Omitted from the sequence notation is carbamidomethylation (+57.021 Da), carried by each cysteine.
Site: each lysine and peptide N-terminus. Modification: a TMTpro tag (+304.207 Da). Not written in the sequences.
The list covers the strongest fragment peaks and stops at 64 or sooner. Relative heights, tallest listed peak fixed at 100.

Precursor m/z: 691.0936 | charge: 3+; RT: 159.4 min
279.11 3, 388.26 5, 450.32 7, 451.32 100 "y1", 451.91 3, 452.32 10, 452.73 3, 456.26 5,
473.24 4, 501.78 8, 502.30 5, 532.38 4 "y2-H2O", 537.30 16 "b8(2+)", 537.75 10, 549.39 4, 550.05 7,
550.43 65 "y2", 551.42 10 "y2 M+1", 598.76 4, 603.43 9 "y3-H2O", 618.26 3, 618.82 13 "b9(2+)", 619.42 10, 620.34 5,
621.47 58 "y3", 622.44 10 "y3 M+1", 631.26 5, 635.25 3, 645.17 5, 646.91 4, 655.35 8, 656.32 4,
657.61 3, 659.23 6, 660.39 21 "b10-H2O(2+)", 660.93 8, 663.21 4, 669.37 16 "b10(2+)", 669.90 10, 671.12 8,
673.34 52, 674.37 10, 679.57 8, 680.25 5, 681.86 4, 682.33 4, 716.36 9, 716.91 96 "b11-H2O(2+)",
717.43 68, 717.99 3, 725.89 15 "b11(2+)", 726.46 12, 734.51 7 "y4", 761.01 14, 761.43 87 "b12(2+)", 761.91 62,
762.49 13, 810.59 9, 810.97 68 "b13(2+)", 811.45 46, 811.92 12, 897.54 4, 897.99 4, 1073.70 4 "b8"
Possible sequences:
1. IDISAVVAYTIAVK - 0.90
Modifications: only the fixed ones; Molecular formula: C84[13C]14H165N17[15N]4O26; Precursor error: +0.2 ppm; Protein: FACT complex subunit SPT16 (SUPT16H, Q9Y5B9); Location: 162-175; Protein's organism: Homo sapiens

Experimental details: Source organism: Homo sapiens. The proteins underwent trypsin digestion. Precursor fragmentation: CID. Fragments were measured at unit resolution, so match them within 0.5 m/z.